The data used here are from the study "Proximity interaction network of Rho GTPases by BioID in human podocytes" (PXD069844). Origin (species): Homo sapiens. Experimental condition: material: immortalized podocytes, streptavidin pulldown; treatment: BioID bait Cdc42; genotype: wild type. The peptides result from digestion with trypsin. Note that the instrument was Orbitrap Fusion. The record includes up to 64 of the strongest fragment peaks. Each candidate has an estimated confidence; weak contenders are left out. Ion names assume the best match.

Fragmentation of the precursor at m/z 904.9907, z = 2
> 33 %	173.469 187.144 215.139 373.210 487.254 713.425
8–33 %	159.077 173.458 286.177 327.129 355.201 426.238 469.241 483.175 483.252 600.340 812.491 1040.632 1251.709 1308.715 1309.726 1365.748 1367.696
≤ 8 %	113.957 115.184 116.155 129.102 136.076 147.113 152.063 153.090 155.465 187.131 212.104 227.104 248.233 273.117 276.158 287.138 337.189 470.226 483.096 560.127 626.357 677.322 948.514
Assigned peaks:
147.113 y1
276.158 y2
487.254 y4
600.340 y5
713.425 y6
812.491 y7
1251.709 y11
626.357 y11^2
1308.715 y12
1365.748 y13
215.139 b2
286.177 b3
373.210 b4
129.102 y1-18
469.241 y4-18
470.226 y4-17
355.201 b4-18
426.238 b5-18
483.252 b6-18
187.144 a2
159.077 int(AS)
212.104 int(NP)
227.104 int(PE)
287.138 int(ASAG)
327.129 int(PDN)
1309.726 y12+i
Ranking:
1) TLASAGGPDNLVLLNPEK | 99%
Modifications: none
Calculated mass: 1807.9680 Da
Error: -0.6 ppm
Matched intensity: 69%
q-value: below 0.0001
Source protein: Alpha-adducin (ADD1, P35611)
Position in protein: 331-348
Species: Homo sapiens
Precursor neutral mass: 1807.967 Da